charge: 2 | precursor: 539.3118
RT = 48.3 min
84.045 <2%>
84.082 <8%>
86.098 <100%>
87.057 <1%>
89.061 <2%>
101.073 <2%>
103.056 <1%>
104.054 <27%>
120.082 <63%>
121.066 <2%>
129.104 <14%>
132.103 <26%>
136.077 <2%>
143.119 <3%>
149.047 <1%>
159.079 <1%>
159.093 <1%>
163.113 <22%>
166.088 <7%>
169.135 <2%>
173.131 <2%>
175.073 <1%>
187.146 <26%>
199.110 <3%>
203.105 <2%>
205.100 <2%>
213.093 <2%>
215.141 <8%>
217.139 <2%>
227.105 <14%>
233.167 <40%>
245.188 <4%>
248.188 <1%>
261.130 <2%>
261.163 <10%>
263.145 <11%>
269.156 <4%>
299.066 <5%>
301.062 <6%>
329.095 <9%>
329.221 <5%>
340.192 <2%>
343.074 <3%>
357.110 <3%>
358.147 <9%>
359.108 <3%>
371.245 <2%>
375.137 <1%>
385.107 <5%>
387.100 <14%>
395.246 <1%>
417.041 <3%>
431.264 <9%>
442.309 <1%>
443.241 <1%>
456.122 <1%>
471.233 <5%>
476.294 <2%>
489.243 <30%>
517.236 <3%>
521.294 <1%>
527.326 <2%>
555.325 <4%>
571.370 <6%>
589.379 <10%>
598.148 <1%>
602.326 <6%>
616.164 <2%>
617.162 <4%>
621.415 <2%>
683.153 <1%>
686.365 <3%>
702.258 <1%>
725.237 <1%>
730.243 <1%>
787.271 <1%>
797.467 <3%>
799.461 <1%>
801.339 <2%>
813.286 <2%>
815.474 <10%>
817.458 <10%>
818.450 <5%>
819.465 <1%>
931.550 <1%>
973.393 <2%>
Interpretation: FLSKLPEML - 99%
Modifications: none; Elemental formula: C51H84N10O13S; Theoretical neutral mass: 1076.5940 Da; Precursor mass error: +13.9 ppm; Matched intensity: 64%; Bonds covered: 5 of 8; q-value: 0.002; Protein: Glutathione S-transferase class-mu 26 kDa isozyme (P08515); Organism: Schistosoma japonicum
Fragment matches: 132.103: y1+, 263.145: y2+, 489.243: y4+, 602.326: y5+, 817.458: y7+, 261.163: b2+, 476.294: b4+, 589.379: b5+, 815.474: b7+, 471.233: y4-H2O+, 571.370: b5-H2O+, 797.467: b7-H2O+, 233.167: a2+, 199.110: int(PE-CO), 227.105: int(PE), 329.221: int(LSK), 340.192: int(LPE), 358.147: int(PEM), 442.309: int(LSKL), 84.045: imm(E-H2O), 84.082: imm(K-NH3), 86.098: imm(L/I), 104.054: imm(M), 120.082: imm(F)

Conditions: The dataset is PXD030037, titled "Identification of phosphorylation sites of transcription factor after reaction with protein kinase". The sample under study is from Malus domestica. Sample details: extract: in-gel chymotrypsin digest. The protease here was chymotrypsin. Instrument for these spectra: Q Exactive.